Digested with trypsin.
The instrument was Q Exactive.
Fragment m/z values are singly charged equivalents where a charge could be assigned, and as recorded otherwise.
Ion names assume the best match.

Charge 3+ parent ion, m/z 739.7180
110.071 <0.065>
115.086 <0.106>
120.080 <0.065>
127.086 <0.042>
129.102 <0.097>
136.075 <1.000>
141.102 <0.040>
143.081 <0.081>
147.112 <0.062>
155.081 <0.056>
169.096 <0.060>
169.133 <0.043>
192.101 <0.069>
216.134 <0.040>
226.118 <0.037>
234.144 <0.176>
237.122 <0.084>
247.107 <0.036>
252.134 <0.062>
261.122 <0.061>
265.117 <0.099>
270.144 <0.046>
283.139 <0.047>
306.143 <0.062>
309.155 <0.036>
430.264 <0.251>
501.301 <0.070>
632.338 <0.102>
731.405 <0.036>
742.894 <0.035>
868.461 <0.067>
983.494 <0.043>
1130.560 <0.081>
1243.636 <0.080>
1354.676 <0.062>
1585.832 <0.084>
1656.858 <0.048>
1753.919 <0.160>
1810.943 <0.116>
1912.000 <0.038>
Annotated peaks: y1 +K 147.11; y2 +S 234.14; y4 +PV 430.26; y5 +A 501.30; y6 +M 632.34; y7 +V 731.41; y8 +H 868.46; y9 +D 983.49; y10 +F 1130.56; y11 +L 1243.64; y13++ +LQ 742.89; y15 +AT 1656.86; y16 +P 1753.92; y17 +G 1810.94; y18 +T 1912.00; b2 +AA 143.08; b3 +Y 306.14; y1-H2O 129.10; y2-H2O 216.13; y12-NH3 1354.68; a2 115.09; int. GP-CO 127.09; int. PA-CO 141.10; int. GP 155.08; int. PA 169.10; int. GPA 226.12; int. YT-CO 237.12; int. YT-H2O 247.11; int. PAT-H2O 252.13; int. YT 265.12; int. PAT 270.14; imm. H 110.07; imm. F 120.08; imm. Y 136.08
Potential peptides:
1. AAYTGPATLQLFDHVMAPVSK 0.99
Mods: none
Chemical formula: C101H157N25O29S
Intensity explained: 91%
Backbone bonds with an ion: 16 of 20
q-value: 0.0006
Observed mass: 2216.132 Da